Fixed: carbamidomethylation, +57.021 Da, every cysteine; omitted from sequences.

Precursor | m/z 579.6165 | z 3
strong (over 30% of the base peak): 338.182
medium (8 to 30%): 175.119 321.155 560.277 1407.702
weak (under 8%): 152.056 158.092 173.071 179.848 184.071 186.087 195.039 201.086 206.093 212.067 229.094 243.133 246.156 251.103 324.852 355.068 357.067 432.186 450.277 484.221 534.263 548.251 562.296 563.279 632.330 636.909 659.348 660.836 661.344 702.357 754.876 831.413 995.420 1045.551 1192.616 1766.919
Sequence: NNTSGAFTLEHDRFK
Probability correct: 0.90
Theoretical neutral mass: 1735.8278 Da
Error: -0.1 ppm
Share of listed intensity explained: 15%
Backbone bonds with an ion: 9 of 14
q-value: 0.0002
Protein match: WD_REPEATS_REGION domain-containing protein (CELE_Y45F10D.7, O62477)
Protein positions: 406-420
Precursor neutral mass: 1735.828 Da
Residues whose order the peaks leave open: T8-L9, H11-D12, R13-K15
Matched peaks: 212.067 is b2-NH3 | 229.094 is b2 | 450.277 is y3 | 632.330 is y10^2 | 660.836 is y11^2 | 702.357 is y5 | 754.876 is y13^2 | 831.413 is y6 | 1045.551 is y8 | 1192.616 is y9 | 1407.702 is y12

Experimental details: In terms of species, the sample is from Caenorhabditis elegans. The sample: material: whole worm lysate, RNA bait pulldown; time: gravid adult; medium: NGM plates with E. coli HB101. Enzymatic digestion was performed using trypsin. The mass spectrometer was Q Exactive. Fragment peaks have been charge-reduced to 1+ wherever their charge could be determined.